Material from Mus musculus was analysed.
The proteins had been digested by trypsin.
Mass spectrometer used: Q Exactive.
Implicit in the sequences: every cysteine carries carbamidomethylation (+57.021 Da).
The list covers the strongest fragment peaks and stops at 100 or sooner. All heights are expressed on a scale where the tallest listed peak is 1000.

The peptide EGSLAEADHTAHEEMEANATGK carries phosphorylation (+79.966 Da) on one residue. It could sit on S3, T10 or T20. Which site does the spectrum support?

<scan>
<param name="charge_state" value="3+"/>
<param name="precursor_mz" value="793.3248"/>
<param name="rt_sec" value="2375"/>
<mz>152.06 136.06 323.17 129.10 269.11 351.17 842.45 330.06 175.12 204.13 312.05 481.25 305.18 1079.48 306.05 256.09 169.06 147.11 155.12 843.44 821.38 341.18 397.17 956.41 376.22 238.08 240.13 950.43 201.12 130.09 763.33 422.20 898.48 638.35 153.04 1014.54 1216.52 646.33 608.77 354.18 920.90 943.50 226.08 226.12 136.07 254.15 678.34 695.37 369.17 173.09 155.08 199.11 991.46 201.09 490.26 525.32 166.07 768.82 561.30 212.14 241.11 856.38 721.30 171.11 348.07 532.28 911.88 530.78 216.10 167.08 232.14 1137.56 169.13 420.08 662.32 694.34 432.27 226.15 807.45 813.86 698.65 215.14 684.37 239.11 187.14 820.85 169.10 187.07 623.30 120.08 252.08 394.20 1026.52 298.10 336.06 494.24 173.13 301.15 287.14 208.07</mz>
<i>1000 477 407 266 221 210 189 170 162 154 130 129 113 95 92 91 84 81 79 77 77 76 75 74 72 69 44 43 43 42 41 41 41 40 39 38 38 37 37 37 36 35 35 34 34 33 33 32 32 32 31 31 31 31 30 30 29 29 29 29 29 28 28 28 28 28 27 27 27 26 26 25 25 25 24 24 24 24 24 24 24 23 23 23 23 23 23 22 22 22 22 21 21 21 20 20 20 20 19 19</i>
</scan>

y14++ at 763.33, y17++ at 920.90 and y18++ at 956.41 can be explained by S3 but not by T10. A fit to y3+ at 305.18, y8+ at 821.38 and y10+ at 1079.48 is obtained with S3 and not with T20. The modification sits at S3, so the peptide is EGS[+79.9663]LAEADHTAHEEMEANATGK.

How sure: near certain, 99%
Fragment annotation:
mz,ion
147.11,y1+
204.13,y2+
305.18,y3+
376.22,y4+
490.26,y5+
561.30,y6+
821.38,y8+
950.43,y9+
1079.48,y10+
1216.52,y11+
608.77,y11++
763.33,y14++
820.85,y15++
920.90,y17++
956.41,y18++
187.07,b2+
129.10,y1-H2O+
130.09,y1-NH3+
911.88,y17-H2O++
169.06,b2-H2O+
256.09,b3-H3PO4+
336.06,b3-H2O+
369.17,b4-H3PO4+